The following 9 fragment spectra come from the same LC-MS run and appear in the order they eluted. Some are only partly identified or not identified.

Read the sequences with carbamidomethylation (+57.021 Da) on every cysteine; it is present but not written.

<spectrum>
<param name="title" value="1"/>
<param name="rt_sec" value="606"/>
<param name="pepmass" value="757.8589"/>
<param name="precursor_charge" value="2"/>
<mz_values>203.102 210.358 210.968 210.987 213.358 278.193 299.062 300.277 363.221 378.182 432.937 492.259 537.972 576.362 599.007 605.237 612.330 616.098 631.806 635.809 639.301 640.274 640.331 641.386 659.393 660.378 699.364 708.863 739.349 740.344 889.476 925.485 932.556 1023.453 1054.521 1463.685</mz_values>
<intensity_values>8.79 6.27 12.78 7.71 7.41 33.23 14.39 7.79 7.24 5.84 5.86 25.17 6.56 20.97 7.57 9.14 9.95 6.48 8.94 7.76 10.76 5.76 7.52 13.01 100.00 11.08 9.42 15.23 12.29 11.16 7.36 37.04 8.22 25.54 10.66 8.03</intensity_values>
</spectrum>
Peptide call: TEK(+4.03)EPDATPPS(+79.97)PR(+6.02) (likely)
Assigned peaks: 278.193: y(2), 639.301: y(5), 740.344: y(6), 1023.453: y(9), 363.221: b(3), 492.259: b(4), 925.485: y(9)-H3PO4, 1054.521: y(10)-H3PO4, 203.102: a(2), 708.863: parent-H3PO4²⁺

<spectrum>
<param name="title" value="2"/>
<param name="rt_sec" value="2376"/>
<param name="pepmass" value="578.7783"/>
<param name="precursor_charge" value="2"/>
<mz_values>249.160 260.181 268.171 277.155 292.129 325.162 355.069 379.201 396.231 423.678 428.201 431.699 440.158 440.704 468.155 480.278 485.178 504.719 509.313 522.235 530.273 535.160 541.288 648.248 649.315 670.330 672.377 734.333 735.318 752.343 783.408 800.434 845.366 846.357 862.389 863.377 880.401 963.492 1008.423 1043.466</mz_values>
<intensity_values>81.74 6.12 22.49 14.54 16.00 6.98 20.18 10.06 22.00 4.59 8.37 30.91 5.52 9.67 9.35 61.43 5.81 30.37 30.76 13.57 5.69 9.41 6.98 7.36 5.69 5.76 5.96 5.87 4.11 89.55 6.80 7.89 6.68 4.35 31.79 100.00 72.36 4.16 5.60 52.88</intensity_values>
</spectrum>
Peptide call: IYQY(+79.97)IQSR(+6.02) (confident)
Assigned peaks: 268.171: y(2), 396.231: y(3), 509.313: y(4), 752.343: y(5), 880.401: y(6), 440.704: y(6)²⁺, 1043.466: y(7), 522.235: y(7)²⁺, 277.155: b(2), 648.248: b(4), 379.201: y(3)-NH3, 734.333: y(5)-H2O, 735.318: y(5)-NH3, 862.389: y(6)-H2O, 863.377: y(6)-NH3, 431.699: y(6)-H2O²⁺, 249.160: a(2), 292.129: int YQ, 485.178: int QY(+79.97)I, 535.160: int YQY(+79.97)

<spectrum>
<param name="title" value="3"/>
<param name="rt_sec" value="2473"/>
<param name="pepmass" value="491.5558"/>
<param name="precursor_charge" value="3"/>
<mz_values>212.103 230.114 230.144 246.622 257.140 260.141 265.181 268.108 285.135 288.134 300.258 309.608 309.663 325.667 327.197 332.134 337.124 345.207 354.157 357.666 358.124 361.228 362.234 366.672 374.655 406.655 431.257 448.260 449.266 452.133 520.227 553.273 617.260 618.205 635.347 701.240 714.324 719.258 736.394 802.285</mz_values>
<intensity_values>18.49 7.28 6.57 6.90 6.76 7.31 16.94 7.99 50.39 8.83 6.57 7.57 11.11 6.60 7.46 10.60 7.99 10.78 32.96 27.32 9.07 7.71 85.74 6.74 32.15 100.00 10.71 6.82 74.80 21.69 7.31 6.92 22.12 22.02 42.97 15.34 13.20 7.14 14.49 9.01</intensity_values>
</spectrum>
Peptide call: FHS(+79.97)PSTTWSPNK(+4.03) (confident)
Assigned peaks: 265.181: y(2), 362.234: y(3), 449.266: y(4), 635.347: y(5), 736.394: y(6), 285.135: b(2), 452.133: b(3), 345.207: y(3)-NH3, 431.257: y(4)-H2O, 309.663: y(5)-NH3²⁺, 354.157: b(3)-H3PO4, 618.205: b(5)-H2O, 309.608: b(5)-H2O²⁺, 719.258: b(6)-H2O, 257.140: a(2), 212.103: int PN, 260.141: int TW-CO, 288.134: int TW

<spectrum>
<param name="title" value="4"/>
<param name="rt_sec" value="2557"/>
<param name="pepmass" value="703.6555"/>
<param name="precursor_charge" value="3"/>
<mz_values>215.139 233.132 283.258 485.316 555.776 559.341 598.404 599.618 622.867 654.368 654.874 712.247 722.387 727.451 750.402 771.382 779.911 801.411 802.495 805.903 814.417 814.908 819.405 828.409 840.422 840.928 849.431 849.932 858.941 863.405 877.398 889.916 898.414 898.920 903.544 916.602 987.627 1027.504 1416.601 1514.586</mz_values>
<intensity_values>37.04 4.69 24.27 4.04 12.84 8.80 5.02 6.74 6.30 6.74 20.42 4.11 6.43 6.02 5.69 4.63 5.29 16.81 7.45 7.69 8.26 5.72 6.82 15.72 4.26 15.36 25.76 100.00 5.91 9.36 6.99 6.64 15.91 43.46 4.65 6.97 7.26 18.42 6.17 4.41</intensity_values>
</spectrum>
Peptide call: TIAS(+79.97)DS(+79.97)EEEAGK(+4.03)ELSDK(+4.03)K(+4.03) (confident)
Assigned peaks: 283.258: y(2), 485.316: y(4), 598.404: y(5), 727.451: y(6), 916.602: y(8), 987.627: y(9), 771.382: y(13)²⁺, 215.139: b(2), 722.387: y(13)-H3PO4²⁺, 779.911: y(14)-H3PO4²⁺, 863.405: y(15)-H3PO4²⁺, 898.920: y(16)-H3PO4²⁺

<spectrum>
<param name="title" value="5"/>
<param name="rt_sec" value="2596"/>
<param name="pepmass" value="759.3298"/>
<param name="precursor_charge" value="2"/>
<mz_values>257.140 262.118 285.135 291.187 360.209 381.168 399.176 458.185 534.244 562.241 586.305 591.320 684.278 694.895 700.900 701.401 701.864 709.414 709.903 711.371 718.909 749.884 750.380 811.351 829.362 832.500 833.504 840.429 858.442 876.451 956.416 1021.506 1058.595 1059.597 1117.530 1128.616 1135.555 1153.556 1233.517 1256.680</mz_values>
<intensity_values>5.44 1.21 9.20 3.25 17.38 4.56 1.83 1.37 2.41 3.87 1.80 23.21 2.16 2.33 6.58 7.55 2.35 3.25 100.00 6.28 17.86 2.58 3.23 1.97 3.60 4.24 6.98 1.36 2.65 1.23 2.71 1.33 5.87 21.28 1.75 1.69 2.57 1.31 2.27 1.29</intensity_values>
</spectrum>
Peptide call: HFNYPST(+79.97)PPSER(+6.02) (possible); HFNYPS(+79.97)TPPSER(+6.02) (unlikely)
Positional isomers that this scan does not fully resolve.
Assigned peaks for the leading candidate: 591.320: y(5), 956.416: y(8), 1233.517: y(10), 285.135: b(2), 399.176: b(3), 562.241: b(4), 858.442: y(8)-H3PO4, 1021.506: y(9)-H3PO4, 1135.555: y(10)-H3PO4, 381.168: b(3)-H2O, 829.362: b(7)-H3PO4, 257.140: a(2), 534.244: a(4)

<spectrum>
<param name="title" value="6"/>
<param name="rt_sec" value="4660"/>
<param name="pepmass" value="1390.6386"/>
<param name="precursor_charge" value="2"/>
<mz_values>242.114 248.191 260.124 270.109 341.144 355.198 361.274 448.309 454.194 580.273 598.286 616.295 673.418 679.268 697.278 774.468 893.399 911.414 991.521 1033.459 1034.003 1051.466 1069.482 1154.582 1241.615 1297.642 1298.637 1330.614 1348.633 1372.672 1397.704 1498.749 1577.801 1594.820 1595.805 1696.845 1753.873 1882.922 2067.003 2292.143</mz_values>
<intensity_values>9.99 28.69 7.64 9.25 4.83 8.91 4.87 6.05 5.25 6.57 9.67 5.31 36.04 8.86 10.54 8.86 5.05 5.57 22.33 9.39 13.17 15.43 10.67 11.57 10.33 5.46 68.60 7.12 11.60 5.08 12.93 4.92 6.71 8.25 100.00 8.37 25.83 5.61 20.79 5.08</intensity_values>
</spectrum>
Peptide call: TASISSS(+79.97)PSEGTPTVGSYGCTPQSLPK(+4.03) (possible); TASIS(+79.97)SSPSEGTPTVGSYGCTPQSLPK(+4.03) (unlikely); TASISS(+79.97)SPSEGTPTVGSYGCTPQSLPK(+4.03) (unlikely)
Positional isomers that this scan does not fully resolve.
Assigned peaks for the leading candidate: 248.191: y(2), 361.274: y(3), 448.309: y(4), 673.418: y(6), 774.468: y(7), 991.521: y(9), 1154.582: y(10), 1241.615: y(11), 1298.637: y(12), 1397.704: y(13), 1498.749: y(14), 1595.805: y(15), 1696.845: y(16), 1753.873: y(17), 1882.922: y(18), 2067.003: y(20), 1034.003: y(20)²⁺, 260.124: b(3), 1577.801: y(15)-H2O, 242.114: b(3)-H2O, 355.198: b(4)-H2O, 616.295: b(7)-H3PO4

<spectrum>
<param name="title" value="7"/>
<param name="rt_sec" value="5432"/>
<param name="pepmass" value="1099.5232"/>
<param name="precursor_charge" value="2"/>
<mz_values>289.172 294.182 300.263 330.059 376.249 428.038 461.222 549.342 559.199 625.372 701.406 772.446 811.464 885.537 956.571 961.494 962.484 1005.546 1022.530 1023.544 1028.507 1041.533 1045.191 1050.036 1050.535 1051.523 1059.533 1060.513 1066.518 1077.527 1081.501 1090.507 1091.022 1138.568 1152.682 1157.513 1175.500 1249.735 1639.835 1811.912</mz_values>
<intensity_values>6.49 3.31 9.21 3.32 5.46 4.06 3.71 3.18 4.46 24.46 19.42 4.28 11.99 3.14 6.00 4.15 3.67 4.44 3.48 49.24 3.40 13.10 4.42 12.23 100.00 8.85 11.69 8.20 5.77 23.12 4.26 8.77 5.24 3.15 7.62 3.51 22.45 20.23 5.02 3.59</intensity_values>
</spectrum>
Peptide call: R(+6.02)GS(+79.97)GDTSSLIDPDTSLSELR(+6.02) (probable)
Assigned peaks: 811.464: y(7), 1023.544: y(9), 1138.568: y(10), 1639.835: y(15), 1811.912: y(17), 559.199: b(5), 1175.500: b(11), 1005.546: y(9)-H2O, 289.172: b(3)-H3PO4, 461.222: b(5)-H3PO4, 1077.527: b(11)-H3PO4, 1157.513: b(11)-H2O, 1050.535: parent-H3PO4²⁺, 1090.507: parent-H2O²⁺, 1091.022: parent-NH3²⁺

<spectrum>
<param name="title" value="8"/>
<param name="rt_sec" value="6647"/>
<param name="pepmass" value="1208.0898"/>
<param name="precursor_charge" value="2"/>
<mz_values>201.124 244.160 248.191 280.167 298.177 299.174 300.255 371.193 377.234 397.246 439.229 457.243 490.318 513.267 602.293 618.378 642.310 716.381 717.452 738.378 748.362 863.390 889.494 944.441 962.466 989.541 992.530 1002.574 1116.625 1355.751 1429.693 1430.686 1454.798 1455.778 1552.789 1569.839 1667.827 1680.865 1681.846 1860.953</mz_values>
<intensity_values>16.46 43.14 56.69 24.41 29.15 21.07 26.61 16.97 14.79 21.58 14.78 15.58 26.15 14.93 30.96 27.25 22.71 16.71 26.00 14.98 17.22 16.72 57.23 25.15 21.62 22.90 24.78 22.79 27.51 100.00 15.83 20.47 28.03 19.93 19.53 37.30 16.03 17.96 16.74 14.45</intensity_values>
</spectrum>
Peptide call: GLQGTYQDVGS(+79.97)LNIGDVQLEK(+4.03)P (confident)
Assigned peaks: 248.191: y(2), 377.234: y(3), 490.318: y(4), 618.378: y(5), 717.452: y(6), 889.494: y(8), 1002.574: y(9), 1116.625: y(10), 1552.789: y(14), 1667.827: y(15), 299.174: b(3), 457.243: b(5), 748.362: b(7), 863.390: b(8), 962.466: b(9), 1355.751: y(13)-H3PO4, 1454.798: y(14)-H3PO4, 1569.839: y(15)-H3PO4, 1860.953: y(17)-H3PO4, 439.229: b(5)-H2O, 602.293: b(6)-H2O, 944.441: b(9)-H2O, 371.193: int QLE

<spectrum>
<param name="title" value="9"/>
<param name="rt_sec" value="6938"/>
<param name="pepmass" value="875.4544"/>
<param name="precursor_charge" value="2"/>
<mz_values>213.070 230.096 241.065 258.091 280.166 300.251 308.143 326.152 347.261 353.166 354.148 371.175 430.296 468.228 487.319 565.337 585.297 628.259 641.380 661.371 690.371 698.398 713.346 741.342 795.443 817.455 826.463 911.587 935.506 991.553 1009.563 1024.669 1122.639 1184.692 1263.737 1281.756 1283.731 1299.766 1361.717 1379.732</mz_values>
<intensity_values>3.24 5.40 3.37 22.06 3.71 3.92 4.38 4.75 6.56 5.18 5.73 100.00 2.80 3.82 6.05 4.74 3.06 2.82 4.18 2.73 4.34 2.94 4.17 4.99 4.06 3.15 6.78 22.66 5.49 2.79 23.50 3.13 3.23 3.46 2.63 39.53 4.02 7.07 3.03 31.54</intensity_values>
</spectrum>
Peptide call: CPLPCIPTLIGT(+79.97)PVK(+4.03) (confident)
Assigned peaks: 347.261: y(3), 585.297: y(5), 1009.563: y(9), 1122.639: y(10), 1379.732: y(12), 690.371: y(12)²⁺, 795.443: y(14)²⁺, 258.091: b(2), 371.175: b(3), 468.228: b(4), 628.259: b(5), 741.342: b(6), 430.296: y(4)-H3PO4, 487.319: y(5)-H3PO4, 911.587: y(9)-H3PO4, 991.553: y(9)-H2O, 1024.669: y(10)-H3PO4, 1184.692: y(11)-H3PO4, 1281.756: y(12)-H3PO4, 1361.717: y(12)-H2O, 641.380: y(12)-H3PO4²⁺, 353.166: b(3)-H2O, 230.096: a(2), 713.346: a(6), 826.463: parent-H3PO4²⁺

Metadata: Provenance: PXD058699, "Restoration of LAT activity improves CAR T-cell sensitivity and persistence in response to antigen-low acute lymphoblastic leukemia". Derived from Homo sapiens. Conditions of this sample: strain: Jurkat (CD22BBz CAR clone) co-incubated with NALM6; material: cells; time: 15 min co-incubation; extract: phosphopeptides (TiO2 and Fe-NTA enrichment); fraction: high pH fraction 5. The protease used was trypsin. Instrument: Q Exactive HF-X; fragmentation: HCD.